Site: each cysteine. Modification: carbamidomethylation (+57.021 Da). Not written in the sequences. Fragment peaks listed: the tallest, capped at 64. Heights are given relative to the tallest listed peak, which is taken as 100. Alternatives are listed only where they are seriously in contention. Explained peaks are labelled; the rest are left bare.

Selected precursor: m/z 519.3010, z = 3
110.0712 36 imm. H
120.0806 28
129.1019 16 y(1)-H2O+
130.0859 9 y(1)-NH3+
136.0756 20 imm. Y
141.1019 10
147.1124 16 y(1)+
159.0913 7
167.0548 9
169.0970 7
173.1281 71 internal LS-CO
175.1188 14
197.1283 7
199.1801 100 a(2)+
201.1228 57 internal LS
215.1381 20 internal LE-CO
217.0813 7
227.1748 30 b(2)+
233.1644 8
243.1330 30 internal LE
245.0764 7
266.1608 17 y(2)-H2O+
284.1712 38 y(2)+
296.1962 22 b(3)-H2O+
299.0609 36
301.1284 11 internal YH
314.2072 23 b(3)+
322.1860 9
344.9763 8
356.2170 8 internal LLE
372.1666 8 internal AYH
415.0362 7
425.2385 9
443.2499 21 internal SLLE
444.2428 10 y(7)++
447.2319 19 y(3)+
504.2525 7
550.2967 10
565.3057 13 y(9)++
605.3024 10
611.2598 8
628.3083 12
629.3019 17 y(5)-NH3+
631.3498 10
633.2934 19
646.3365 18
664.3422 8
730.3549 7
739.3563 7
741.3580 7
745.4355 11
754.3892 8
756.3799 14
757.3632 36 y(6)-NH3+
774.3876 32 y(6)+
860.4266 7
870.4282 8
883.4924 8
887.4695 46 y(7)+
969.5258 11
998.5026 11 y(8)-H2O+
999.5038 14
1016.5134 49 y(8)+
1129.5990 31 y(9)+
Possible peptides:
1. LLSLLEIQQAYHK	0.99
Modified residues: none
Elemental formula: C72H118N18O20
Calculated mass: 1554.8770 Da
Error: +2.7 ppm
Explained intensity: 68%
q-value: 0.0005
Observed mass: 1554.881 Da

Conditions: The sample under study is from Mytilus edulis. Conditions of this sample: material: digestive gland mitochondria; extract: phosphoprotein enrichment; treatment: normoxic control. Protein digestion was performed with trypsin. The peptides were measured on Q Exactive.